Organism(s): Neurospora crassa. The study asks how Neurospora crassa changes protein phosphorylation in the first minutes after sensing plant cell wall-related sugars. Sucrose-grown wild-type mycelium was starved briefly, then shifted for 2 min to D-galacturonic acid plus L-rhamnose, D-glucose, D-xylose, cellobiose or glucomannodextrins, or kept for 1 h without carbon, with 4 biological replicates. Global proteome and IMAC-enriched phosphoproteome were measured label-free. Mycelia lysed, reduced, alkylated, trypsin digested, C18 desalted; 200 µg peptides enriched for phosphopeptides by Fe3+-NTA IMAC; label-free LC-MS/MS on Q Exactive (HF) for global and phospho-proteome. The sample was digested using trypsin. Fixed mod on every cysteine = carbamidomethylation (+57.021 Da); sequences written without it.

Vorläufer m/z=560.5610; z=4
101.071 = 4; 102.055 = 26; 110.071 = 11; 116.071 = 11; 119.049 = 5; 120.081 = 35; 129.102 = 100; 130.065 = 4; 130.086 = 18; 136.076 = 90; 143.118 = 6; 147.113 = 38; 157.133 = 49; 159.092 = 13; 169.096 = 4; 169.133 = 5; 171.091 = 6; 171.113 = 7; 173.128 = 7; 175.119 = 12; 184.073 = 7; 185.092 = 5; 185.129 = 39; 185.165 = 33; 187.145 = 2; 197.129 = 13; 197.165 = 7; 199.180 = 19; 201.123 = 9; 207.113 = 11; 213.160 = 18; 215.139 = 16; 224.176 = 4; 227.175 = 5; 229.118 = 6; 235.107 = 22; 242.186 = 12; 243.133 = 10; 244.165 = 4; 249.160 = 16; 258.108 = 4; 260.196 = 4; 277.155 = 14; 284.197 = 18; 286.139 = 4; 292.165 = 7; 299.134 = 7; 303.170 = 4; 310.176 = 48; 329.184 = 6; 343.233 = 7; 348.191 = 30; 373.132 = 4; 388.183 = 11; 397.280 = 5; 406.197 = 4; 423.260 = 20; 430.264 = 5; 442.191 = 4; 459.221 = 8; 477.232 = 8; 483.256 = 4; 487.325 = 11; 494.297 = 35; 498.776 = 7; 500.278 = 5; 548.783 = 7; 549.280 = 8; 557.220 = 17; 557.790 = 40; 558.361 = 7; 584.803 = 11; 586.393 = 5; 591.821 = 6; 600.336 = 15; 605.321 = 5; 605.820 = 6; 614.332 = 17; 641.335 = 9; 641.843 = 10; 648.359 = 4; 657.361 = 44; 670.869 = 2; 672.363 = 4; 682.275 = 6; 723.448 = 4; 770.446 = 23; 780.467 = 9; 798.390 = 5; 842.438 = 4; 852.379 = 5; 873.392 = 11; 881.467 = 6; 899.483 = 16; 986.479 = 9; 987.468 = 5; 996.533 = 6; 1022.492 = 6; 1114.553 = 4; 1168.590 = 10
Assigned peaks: immonium E at 102.055 | y1-H2O at 129.102 | y1-NH3 at 130.086 | immonium Y at 136.076 | y1 at 147.113 | b2-H2O at 224.176 | b2 at 242.186 | y2-H2O at 292.165 | int PSN at 299.134 | y2 at 310.176 | y5++ at 329.184 | b3 at 343.233 | int IYA at 348.191 | int NE[Methyl]D at 373.132 | int EIY at 406.197 | y3 at 423.260 | b4 at 430.264 | int PSNE[Methyl] at 442.191 | int EIYA at 477.232 | y4 at 494.297 | b9++ at 500.278 | b10-H2O++ at 548.783 | b10-NH3++ at 549.280 | int PSNE[Methyl]D at 557.220 | b10++ at 557.790 | b5 at 558.361 | b11-H2O++ at 605.321 | b11-NH3++ at 605.820 | b11++ at 614.332 | y5 at 657.361 | b12++ at 670.869 | y6 at 770.446 | y7 at 899.483
Suggested sequence: KLTSKPSNE[Methyl]DLLEIYALYK (0.80); KLTSKPSNED[Methyl]LLEIYALYK (0.05)
Protein: ACB domain-containing protein (NCU06346, Q7S9W0)
Protein positions: 14-32
Protein's organism: Neurospora crassa
Neutral mass: 2238.215 Da